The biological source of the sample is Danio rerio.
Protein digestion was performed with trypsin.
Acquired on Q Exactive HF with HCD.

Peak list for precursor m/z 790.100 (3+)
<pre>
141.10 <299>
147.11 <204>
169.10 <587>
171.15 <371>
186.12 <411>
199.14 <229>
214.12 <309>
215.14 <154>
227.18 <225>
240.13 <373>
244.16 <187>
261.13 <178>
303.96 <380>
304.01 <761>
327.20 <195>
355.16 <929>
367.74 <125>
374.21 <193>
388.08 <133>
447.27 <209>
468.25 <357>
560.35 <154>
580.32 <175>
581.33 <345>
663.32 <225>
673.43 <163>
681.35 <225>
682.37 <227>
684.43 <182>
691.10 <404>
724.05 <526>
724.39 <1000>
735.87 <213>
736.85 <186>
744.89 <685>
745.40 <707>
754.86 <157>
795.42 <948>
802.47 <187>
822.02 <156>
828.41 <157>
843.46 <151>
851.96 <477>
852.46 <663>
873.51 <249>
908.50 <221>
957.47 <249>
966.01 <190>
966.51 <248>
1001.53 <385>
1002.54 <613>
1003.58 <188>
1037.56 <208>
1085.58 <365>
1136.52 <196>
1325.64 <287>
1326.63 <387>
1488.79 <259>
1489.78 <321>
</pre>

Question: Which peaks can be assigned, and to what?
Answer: 147.11 = y1+, 447.27 = y4+, 560.35 = y5+, 673.43 = y6+, 802.47 = y7+, 873.51 = y8+, 1002.54 = y9+, 1488.79 = y13+, 744.89 = y13++, 795.42 = y14++, 851.96 = y15++, 908.50 = y16++, 966.01 = y17++, 1001.53 = y18++, 1085.58 = y20++, 724.05 = y20+++, 199.14 = b2+, 171.15 = a2+, 240.13 = int(PAA), 355.16 = int(PAAD), 468.25 = int(PAADI), 581.33 = int(PAADII), 724.39 = y20+++ iso1, 745.40 = y13++ iso1, 852.46 = y15++ iso1, 966.51 = y17++ iso1, 1489.78 = y13+ iso1

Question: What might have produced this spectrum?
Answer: VVPAADIITPNQFEAELLSGRK (0.99)